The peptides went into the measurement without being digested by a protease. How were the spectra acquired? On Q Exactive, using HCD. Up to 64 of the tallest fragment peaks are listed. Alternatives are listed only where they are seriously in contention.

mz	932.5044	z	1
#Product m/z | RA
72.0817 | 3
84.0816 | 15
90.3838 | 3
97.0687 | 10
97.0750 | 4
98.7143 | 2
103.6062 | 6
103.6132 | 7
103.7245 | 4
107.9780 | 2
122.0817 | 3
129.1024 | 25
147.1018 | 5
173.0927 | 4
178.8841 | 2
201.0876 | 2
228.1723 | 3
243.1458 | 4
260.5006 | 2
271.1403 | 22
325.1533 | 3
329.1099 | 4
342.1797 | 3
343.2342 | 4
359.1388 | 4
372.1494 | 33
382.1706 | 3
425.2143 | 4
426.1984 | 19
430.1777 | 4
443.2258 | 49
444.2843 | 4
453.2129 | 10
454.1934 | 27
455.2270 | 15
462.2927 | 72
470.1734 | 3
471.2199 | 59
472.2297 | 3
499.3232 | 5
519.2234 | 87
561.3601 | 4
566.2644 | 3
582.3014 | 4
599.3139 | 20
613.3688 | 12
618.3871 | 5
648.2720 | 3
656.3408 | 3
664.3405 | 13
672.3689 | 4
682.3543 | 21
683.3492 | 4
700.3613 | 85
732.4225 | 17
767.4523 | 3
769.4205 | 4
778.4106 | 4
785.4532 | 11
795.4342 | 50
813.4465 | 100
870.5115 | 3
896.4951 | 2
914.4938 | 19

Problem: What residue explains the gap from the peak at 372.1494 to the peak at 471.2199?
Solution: Observed 99.0705, residue mass 99.0684, matched to valine (V).

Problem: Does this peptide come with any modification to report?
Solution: Negative.

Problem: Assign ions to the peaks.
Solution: 462.2927 (y4), 561.3601 (y5 +V), 618.3871 (y6 +G), 732.4225 (y7 +N), 201.0876 (b2 +AE), 372.1494 (b4 +NG), 471.2199 (b5 +V), 599.3139 (b6 +K), 700.3613 (b7 +T), 813.4465 (b8 +I), 444.2843 (y4-18), 453.2129 (b5-18), 454.1934 (b5-17), 682.3543 (b7-18), 795.4342 (b8-18), 173.0927 (a2), 443.2258 (a5), 672.3689 (a7), 785.4532 (a8), 914.4938 (precursor-18), 228.1723 (int. VK), 271.1403 (int. NGV), 343.2342 (int. KTI), 72.0817 (immonium V), 84.0816 (immonium K-17)

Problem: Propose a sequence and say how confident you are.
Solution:
1. AENGVKTIT (99%)

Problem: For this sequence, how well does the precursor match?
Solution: m/z (calc) = 932.5047; error = -0.4 ppm.